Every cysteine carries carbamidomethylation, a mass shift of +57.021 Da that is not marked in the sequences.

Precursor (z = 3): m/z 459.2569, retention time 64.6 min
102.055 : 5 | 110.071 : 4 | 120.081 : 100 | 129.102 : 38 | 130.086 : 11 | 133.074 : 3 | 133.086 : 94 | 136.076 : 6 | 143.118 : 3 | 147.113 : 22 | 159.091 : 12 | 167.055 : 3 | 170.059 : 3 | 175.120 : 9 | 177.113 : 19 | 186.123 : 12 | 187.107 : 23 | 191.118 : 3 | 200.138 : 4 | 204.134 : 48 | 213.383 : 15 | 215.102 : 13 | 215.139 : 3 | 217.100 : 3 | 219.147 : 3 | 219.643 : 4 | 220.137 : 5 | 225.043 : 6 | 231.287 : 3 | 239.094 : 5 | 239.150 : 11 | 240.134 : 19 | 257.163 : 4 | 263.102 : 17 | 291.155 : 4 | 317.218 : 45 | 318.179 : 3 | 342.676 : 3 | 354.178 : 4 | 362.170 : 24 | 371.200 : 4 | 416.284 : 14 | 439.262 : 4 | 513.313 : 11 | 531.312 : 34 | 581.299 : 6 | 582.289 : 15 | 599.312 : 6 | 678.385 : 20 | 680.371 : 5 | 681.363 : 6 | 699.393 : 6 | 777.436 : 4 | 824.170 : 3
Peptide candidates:
1) QKNIDVFDVLGK, secure
Modified residues: none | Taxon: Dreissena polymorpha | Neutral mass: 1374.749 Da
Fragment assignments:
* 147.113 = y1
* 204.134 = y2
* 317.218 = y3
* 416.284 = y4
* 531.312 = y5
* 678.385 = y6
* 777.436 = y7
* 257.163 = b2
* 371.200 = b3
* 599.312 = b5
* 129.102 = y1-H2O
* 130.086 = y1-NH3
* 186.123 = y2-H2O
* 187.107 = y2-NH3
* 239.150 = b2-H2O
* 240.134 = b2-NH3
* 120.081 = b2-H2O^2
* 354.178 = b3-NH3
* 581.299 = b5-H2O
* 582.289 = b5-NH3
* 291.155 = b5-H2O^2
* 680.371 = b6-H2O
* 681.363 = b6-NH3
* 215.102 = int(DV)
* 263.102 = int(FD)
* 362.170 = int(DVF)

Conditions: Organism of origin: Dreissena polymorpha. The proteins underwent trypsin digestion. Recorded on Q Exactive HF.